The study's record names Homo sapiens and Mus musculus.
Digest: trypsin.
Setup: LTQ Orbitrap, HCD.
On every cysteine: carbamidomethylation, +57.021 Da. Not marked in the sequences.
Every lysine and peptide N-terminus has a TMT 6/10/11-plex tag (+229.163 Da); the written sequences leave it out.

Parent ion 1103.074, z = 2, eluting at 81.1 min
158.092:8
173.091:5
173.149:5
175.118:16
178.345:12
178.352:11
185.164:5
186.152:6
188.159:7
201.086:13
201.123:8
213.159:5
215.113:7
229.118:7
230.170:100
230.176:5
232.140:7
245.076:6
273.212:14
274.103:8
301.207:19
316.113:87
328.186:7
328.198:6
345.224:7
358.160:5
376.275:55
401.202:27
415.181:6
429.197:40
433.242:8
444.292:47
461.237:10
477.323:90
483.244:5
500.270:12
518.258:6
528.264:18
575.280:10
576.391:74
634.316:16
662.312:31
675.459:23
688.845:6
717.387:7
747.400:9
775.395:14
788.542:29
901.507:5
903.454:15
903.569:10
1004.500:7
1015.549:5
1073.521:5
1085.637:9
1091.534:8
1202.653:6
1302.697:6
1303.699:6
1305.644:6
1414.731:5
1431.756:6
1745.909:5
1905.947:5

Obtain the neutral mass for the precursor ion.
Evaluating 2 × (m/z − 1.00728) gives 2204.133 Da.

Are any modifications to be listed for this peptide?
No reportable modification.

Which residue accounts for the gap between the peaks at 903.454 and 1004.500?
The residue matching the gap of 101.046 is threonine (T), residue mass 101.048.

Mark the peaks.
* 175.118 = y1
* 232.140 = y2
* 345.224 = y3
* 444.292 = y4
* 717.387 = y7
* 901.507 = y9
* 1015.549 = y10
* 1302.697 = y13
* 301.207 = b1
* 461.237 = b2
* 518.258 = b3
* 575.280 = b4
* 662.312 = b5
* 775.395 = b6
* 903.454 = b7
* 1004.500 = b8
* 1091.534 = b9
* 158.092 = y1-NH3
* 215.113 = y2-NH3
* 328.198 = y3-NH3
* 1073.521 = b9-H2O
* 273.212 = a1
* 433.242 = a2
* 634.316 = a5
* 747.400 = a6
* 274.103 = int SAD
* 328.186 = int DVL
* 230.170 = intact tag
* 1303.699 = y13 M+1

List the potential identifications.
ACGGSIQTSVNALSADVLGR
Probability: 0.99

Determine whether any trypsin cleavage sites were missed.
No.

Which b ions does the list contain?
b1, b2, b3, b4, b5, b6, b7, b8 and b9.

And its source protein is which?
T-complex protein 1 subunit eta (CCT7, Q99832, Homo sapiens), residues 325 to 344.

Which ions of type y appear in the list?
y1, y2, y3, y4, y7, y9, y10 and y13.